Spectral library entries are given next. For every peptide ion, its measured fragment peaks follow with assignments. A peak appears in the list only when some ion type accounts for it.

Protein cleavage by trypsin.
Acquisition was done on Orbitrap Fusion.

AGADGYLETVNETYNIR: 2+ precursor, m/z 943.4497
175.118 11 y_1
221.091 6 internal-GY
244.091 10 internal-NE
288.202 6 y_2
301.115 6 internal-GADG
315.130 17 b_4
334.176 8 internal-GYL
336.117 8 internal-DGY
354.139 5 b_5-H2O
372.152 6 b_5
402.245 12 y_3
463.214 4 internal-GYLE
507.220 17 a_6
517.205 10 b_6-H2O
535.214 25 b_6
565.309 12 y_4
620.303 12 a_7
630.285 11 b_7-H2O
648.298 12 b_7
666.356 30 y_5
759.337 8 b_8-H2O
795.396 19 y_6
860.381 9 b_9-H2O
892.422 6 y_7-NH3
909.441 88 y_7
1008.509 47 y_8
1092.526 7 y_9-NH3
1109.557 85 y_9
1220.579 14 y_10-H2O
1238.600 100 y_10
1334.663 8 y_11-NH3
1351.682 72 y_11
1514.752 8 y_12
Reliability: 0.99

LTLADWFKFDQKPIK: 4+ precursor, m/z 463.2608
157.133 14 internal-LA-CO
159.092 13 W immonium
183.149 8 internal-PI-CO
185.128 10 internal-LA
187.144 93 a_2
197.128 14 b_2-H2O
211.144 4 internal-PI
215.139 31 b_2
260.197 5 y_2
274.119 5 internal-DW-CO
276.170 9 internal-FK
298.693 17 y_5-NH3 2+
300.155 5 internal-LAD
302.114 8 internal-DW
307.205 5 y_5 2+
310.212 3 b_3-H2O
357.249 30 y_3
373.150 12 internal-ADW
502.303 7 y_8 2+
575.833 21 y_9 2+
596.380 4 y_5-NH3
613.399 14 y_5
660.361 4 y_10-NH3 2+
668.873 28 y_10 2+
717.878 3 y_11-NH3 2+
718.377 3 y_11-NH3 2+ isotope
726.385 48 y_11 2+
728.424 10 y_6
752.899 9 y_12-H2O 2+
753.400 9 y_12-NH3 2+
761.904 100 y_12 2+
818.444 5 y_13 2+
818.949 7 y_13 2+ isotope
857.485 3 y_7-H2O
875.494 30 y_7
1003.589 17 y_8
1150.655 6 y_9
Reliability: 0.99